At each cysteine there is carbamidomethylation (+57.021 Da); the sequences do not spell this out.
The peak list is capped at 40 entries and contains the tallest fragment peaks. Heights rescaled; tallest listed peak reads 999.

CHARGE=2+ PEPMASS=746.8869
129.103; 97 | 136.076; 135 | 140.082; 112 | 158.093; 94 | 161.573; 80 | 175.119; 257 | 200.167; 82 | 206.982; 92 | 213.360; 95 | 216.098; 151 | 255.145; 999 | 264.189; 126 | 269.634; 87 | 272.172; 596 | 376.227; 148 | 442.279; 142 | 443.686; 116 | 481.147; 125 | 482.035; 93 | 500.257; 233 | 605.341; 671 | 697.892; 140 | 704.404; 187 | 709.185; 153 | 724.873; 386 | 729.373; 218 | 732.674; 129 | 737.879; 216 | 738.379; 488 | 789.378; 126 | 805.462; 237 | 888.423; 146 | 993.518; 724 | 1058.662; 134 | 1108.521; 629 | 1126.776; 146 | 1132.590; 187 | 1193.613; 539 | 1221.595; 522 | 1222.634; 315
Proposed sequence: GASQRGMTVYGLPR
Confidence: firm, 99%
Other candidates: -
Formula: C63H105N21O19S; Calculated mass: 1491.7616 Da; Share of listed intensity explained: 69%; Cleavages seen: 9 of 13; From protein: Calponin-1 (CNN1, P51911)
Identified fragments: imm. Y at 136.076, y_1-NH3 at 158.093, y_1 at 175.119, b_3 at 216.098, y_2-NH3 at 255.145, y_2 at 272.172, y_4 at 442.279, b_5 at 500.257, y_5 at 605.341, y_6 at 704.404, prec-H2O(2+) at 737.879, prec-NH3(2+) at 738.379, y_7 at 805.462, y_9 at 993.518, b_11 at 1108.521, y_10-NH3 at 1132.590, a_12 at 1193.613, b_12 at 1221.595

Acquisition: The sample analysed here came from Homo sapiens. Peptides were produced with trypsin as the protease. These are HCD spectra.